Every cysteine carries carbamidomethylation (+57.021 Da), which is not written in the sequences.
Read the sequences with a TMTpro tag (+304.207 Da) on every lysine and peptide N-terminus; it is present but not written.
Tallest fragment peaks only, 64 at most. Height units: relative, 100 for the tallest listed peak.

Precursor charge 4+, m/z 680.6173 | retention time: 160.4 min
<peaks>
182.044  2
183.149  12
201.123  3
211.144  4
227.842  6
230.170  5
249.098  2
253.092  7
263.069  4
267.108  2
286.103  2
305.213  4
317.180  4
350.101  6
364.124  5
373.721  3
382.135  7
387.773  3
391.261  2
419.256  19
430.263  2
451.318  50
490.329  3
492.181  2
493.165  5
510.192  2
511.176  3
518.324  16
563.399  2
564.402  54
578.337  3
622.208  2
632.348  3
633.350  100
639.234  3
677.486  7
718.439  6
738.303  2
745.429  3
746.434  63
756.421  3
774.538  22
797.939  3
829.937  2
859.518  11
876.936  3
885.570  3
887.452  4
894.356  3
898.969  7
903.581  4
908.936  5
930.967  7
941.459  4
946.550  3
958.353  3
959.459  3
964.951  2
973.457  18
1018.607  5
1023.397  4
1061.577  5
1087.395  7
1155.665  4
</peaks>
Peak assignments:
  451.318 y1 +K
  564.402 y2 +L
  677.486 y3 +I
  774.538 y4 +P
  387.773 y4^2
  903.581 y5 +E
  1018.607 y6 +D
  1155.665 y7 +H
  578.337 y7^2
  756.421 y10^2 +VQE
  829.937 y11^2 +M(+15.99)
  887.452 y12^2 +D
  930.967 y13^2 +S
  419.256 b1 +N
  518.324 b2 +V
  633.350 b3 +D
  746.434 b4 +L
  859.518 b5 +L
  946.550 b6 +S
  1061.577 b7 +D
  908.936 b13^2
  973.457 b14^2 +E
  885.570 y5-H2O
  797.939 y11-CH4SO^2
  898.969 y13-CH4SO^2
  964.951 b14-NH3^2
  391.261 a1
  490.329 a2
  718.439 a4
  183.149 internal PI-CO
  201.123 internal LS
  211.144 internal PI
  249.098 internal EH-H2O
  253.092 internal HD
  263.069 internal DM(+15.99)
  267.108 internal EH
  350.101 internal SDM(+15.99)
  364.124 internal EHD-H2O
  382.135 internal EHD
  510.192 internal QEHD
  511.176 internal EHDE
  305.213 intact tag
Match: NVDLLSDM(+15.99)VQEHDEPILK
Confidence in the match: very high
Elemental formula: C106[13C]14H197N25[15N]4O39S | Error: +0.2 ppm | Cleavages seen: 15 of 17 | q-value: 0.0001 | Protein: Nucleosome assembly protein 1-like 1 (NAP1L1, P55209) | Neutral mass: 2718.440 Da | Order taken from the database: V9-E11

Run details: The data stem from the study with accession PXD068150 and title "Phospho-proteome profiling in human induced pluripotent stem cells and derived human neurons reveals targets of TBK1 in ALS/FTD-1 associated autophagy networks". The sample was taken from Homo sapiens. Proteins were subjected to digestion with trypsin. The fragments were produced by HCD.